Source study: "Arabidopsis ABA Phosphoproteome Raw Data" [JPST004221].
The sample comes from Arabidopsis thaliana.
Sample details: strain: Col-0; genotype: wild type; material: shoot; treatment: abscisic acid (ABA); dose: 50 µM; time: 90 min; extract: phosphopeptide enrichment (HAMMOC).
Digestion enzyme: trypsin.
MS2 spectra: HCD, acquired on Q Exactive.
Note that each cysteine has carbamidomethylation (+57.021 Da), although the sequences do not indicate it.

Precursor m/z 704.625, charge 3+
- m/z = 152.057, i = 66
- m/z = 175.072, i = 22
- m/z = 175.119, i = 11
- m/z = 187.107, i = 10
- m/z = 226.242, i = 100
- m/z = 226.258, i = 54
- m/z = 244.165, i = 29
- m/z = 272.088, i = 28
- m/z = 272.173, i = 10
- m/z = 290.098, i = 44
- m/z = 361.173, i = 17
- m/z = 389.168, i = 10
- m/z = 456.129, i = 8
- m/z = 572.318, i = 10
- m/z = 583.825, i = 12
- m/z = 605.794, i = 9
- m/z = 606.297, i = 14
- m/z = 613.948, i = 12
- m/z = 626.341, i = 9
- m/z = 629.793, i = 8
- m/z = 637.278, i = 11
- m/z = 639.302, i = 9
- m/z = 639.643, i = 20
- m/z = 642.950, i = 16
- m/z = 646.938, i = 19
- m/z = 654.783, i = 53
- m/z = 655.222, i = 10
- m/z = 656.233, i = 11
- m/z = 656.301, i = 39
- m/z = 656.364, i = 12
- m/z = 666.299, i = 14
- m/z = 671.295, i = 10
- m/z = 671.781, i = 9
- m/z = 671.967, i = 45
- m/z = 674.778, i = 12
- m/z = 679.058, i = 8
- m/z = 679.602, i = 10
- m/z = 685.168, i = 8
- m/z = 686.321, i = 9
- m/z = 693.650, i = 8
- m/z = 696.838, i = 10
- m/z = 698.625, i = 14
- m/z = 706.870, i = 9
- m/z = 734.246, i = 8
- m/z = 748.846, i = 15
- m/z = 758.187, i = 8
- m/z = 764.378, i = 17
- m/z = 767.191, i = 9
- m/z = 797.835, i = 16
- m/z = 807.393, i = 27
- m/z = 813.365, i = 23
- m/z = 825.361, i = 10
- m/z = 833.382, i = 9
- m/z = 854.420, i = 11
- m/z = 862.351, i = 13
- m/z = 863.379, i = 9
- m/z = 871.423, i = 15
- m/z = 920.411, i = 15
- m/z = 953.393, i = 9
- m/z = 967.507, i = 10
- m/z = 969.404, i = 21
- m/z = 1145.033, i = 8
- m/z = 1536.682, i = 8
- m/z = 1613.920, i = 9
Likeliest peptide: SSDVEM[Oxidation]VDAEKS[Phospho]S[Phospho]AKQPK
ID confidence: probable, 90%
Elemental formula: C79H136N22O39P2S; Share of listed intensity explained: 29%; Cleavages seen: 6 of 17; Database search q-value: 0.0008; Order not fixed by the main ion series: M6-V7, D8-Q16, P17-K18
Identified fragments:
b2 175.072
y2 244.165
b3-H2O 272.088
b3 290.098
y6-NH3²⁺ 361.173
b4 389.168
p-H3PO4³⁺ 671.967
y11²⁺ 674.778
p-H2O³⁺ 698.625
y13-H3PO4²⁺ 748.846
y13²⁺ 797.835
y14-H3PO4²⁺ 813.365
y14²⁺ 862.351
y16-H3PO4²⁺ 920.411
y16²⁺ 969.404